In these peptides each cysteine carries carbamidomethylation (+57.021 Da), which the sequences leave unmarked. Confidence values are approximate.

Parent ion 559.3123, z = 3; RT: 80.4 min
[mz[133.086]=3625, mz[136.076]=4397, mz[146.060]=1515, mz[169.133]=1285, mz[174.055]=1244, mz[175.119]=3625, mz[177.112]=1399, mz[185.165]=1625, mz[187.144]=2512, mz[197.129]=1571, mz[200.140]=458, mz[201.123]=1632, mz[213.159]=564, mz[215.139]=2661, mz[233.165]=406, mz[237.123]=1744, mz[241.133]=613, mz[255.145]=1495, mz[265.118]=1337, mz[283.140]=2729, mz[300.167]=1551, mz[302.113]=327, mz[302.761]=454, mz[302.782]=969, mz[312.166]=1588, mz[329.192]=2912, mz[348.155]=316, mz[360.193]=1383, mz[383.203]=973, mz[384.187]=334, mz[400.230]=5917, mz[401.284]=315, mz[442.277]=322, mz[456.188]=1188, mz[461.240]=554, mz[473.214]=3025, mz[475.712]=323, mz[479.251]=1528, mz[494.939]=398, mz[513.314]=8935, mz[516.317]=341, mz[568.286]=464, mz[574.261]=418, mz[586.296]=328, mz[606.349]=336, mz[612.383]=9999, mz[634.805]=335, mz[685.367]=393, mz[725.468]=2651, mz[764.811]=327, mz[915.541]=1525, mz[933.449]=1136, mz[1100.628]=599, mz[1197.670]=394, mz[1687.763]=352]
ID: LTYTPGQW(+3.99)LVLAGPR, probability 90%
Molecular formula: C78H122N20O21
Error: +3.4 ppm
Matched intensity: 77%
Bond coverage: 10 of 14
Precursor neutral mass: 1674.915 Da
Residues the ladder does not order: L1-T2, Y3-T4, G6-Q7, G13-P14
Peak labels: 136.076 (imm(Y)); 175.119 (y1); 185.165 (internal LV-CO); 187.144 (a2); 197.129 (b2-H2O); 213.159 (internal LV); 215.139 (b2); 237.123 (internal TY-CO); 255.145 (y2-NH3); 265.118 (internal TY); 283.140 (internal PGQ); 312.166 (y3-NH3); 329.192 (y3); 360.193 (b3-H2O); 383.203 (y4-NH3); 384.187 (internal TPGQ); 400.230 (y4); 461.240 (b4-H2O); 473.214 (internal PGQW(+3.99)); 479.251 (b4); 513.314 (y5); 516.317 (internal W(+3.99)LVL); 586.296 (internal PGQW(+3.99)L); 612.383 (y6); 685.367 (internal PGQW(+3.99)LV); 725.468 (y7); 915.541 (y8); 933.449 (b8-H2O); 1100.628 (y10); 1197.670 (y11)

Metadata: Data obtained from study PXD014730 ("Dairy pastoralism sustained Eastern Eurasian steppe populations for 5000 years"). Experimental condition: organism: Homo sapiens (ancient); material: dental calculus; extract: demineralized, SP3 protein extraction. Digestion enzyme: trypsin. Instrument | Q Exactive.